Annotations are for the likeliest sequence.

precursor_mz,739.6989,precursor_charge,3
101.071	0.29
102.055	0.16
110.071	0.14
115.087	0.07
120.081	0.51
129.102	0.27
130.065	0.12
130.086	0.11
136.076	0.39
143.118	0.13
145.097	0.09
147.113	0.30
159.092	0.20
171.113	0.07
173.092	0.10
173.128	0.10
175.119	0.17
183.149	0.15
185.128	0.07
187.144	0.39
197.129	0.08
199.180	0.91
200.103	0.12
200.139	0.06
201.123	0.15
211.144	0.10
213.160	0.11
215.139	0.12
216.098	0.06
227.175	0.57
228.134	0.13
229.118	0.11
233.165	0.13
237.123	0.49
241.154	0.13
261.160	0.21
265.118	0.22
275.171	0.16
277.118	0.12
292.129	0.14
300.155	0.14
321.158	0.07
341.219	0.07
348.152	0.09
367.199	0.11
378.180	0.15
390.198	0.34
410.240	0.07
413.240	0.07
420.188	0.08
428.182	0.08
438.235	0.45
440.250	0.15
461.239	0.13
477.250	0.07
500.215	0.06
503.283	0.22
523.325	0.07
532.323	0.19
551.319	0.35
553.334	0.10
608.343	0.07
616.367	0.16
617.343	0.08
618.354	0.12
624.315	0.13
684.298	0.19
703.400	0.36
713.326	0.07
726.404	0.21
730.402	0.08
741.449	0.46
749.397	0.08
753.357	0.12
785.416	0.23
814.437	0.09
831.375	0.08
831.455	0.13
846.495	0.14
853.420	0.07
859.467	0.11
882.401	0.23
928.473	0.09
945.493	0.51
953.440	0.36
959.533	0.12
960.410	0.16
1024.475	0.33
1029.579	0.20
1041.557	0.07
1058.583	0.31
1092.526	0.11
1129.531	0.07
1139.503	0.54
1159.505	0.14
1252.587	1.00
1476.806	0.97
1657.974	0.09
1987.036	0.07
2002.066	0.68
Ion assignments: 147.113 y1+ +K | 275.171 y2+ +Q | 390.198 y3+ +D | 503.283 y4+ +I | 616.367 y5+ +L | 703.400 y6+ +S | 831.455 y7+ +Q | 945.493 y8+ +N | 1058.583 y9+ +L | 265.118 b2+ +TY | 428.182 b3+ +Y | 684.298 b5+ +QQ | 831.375 b6+ +F | 960.410 b7+ +E | 1159.505 b9+ +AQ | 129.102 y1-H2O+ | 130.086 y1-NH3+ | 814.437 y7-NH3+ | 928.473 y8-NH3+ | 1041.557 y9-NH3+ | 237.123 a2+ | 420.188 int. YQQ | 101.071 imm(Q) | 102.055 imm(E) | 120.081 imm(F) | 136.076 imm(Y)
Assignment: TYYQQFEAQLNQSLIDQK (almost certain)
Mods: none; Calculated monoisotopic mass: 2216.0750 Da; Precursor error: -0.0 ppm; Bond coverage: 14 of 17; Precursor neutral mass: 2216.075 Da

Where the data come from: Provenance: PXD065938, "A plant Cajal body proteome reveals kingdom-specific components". The origin of the sample is Nicotiana benthamiana. Conditions of this sample: material: leaf nuclear fractions and isolated Cajal bodies; extract: fluorescence-activated sorted nuclei and particles, crosslink reversed; method: label-free, Orbitrap Exploris 480, top20 HCD; pooled peak list. Digestion protease: trypsin. These are deconvoluted peaks, so an ion of higher charge, the precursor included, can appear at its 1+ m/z.